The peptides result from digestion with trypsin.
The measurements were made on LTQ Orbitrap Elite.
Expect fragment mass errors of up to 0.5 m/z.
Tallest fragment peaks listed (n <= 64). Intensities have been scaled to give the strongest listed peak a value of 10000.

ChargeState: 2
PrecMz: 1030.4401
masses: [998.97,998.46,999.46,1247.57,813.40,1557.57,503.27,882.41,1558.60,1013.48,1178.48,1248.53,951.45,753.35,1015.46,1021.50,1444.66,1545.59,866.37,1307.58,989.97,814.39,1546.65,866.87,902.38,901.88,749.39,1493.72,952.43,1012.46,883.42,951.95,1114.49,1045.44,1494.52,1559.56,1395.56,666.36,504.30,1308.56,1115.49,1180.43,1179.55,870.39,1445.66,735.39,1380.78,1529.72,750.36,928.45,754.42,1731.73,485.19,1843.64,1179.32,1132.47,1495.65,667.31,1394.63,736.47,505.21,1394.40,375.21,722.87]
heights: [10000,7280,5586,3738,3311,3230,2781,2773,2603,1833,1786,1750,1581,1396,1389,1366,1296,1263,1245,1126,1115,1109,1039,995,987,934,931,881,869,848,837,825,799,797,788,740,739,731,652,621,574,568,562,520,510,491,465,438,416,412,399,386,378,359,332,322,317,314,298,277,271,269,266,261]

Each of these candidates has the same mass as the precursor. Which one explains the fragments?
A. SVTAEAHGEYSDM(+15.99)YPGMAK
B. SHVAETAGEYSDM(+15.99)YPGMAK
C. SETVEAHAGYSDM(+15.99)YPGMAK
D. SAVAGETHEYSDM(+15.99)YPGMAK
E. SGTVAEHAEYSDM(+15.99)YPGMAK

It's D: SAVAGETHEYSDM(+15.99)YPGMAK. b and y ions matched to peaks: 14 for A, 14 for B, 14 for C, 21 for D and 14 for E.

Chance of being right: 99%
Fragment matches:
485.19: y5-H2O
503.27: y5
504.30: y5 M+1
666.36: y6
667.31: y6 M+1
722.87: y12(2+)
735.39: b8-H2O
736.47: b8-H2O M+1
753.35: b8
754.42: b8 M+1
813.40: y7
814.39: y7 M+1
866.37: y15(2+)
882.41: b9
883.42: b9 M+1
901.88: y16(2+)
928.45: y8
951.45: y17(2+)
998.46: y9-NH3
1015.46: y9
1021.50: precursor-H2O(2+)
1045.44: b10
1114.49: b11-H2O
1132.47: b11
1178.48: y10
1179.32: y10 M+1
1247.57: b12
1248.53: b12 M+1
1307.58: y11
1308.56: y11 M+1
1394.63: b13
1444.66: y12
1445.66: y12 M+1
1529.72: a14
1545.59: y13
1546.65: y13 M+1
1557.57: b14
1558.60: b14 M+1
1731.73: y15